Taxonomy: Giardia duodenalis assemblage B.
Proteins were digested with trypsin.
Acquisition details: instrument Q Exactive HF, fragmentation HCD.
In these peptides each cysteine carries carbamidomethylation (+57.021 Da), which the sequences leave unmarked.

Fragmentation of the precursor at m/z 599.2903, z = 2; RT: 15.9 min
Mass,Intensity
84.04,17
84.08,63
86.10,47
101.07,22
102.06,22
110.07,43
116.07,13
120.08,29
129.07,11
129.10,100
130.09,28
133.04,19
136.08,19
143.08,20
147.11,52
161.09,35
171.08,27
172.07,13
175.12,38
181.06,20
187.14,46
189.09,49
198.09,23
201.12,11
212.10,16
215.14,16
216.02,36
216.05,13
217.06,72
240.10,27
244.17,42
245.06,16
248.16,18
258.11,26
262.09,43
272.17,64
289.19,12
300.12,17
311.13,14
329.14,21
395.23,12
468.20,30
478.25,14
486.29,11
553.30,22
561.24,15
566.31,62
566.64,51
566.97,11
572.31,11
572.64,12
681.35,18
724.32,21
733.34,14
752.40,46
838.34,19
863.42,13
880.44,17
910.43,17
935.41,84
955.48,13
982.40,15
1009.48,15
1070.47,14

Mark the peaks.
- 84.04: immonium E-H2O
- 84.08: immonium K-NH3
- 101.07: immonium Q
- 102.06: immonium E
- 120.08: immonium F
- 129.10: y1-H2O
- 130.09: y1-NH3
- 147.11: y1
- 161.09: a2
- 171.08: b2-H2O
- 189.09: b2
- 248.16: y2
- 300.12: b3-H2O
- 311.13: internal EQA-H2O
- 329.14: internal EQA
- 395.23: y3
- 553.30: y5
- 681.35: y6
- 752.40: y7
- 863.42: y8-NH3
- 880.44: y8
- 1009.48: y9

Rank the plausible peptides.
TSEQAQSAFTK [0.99]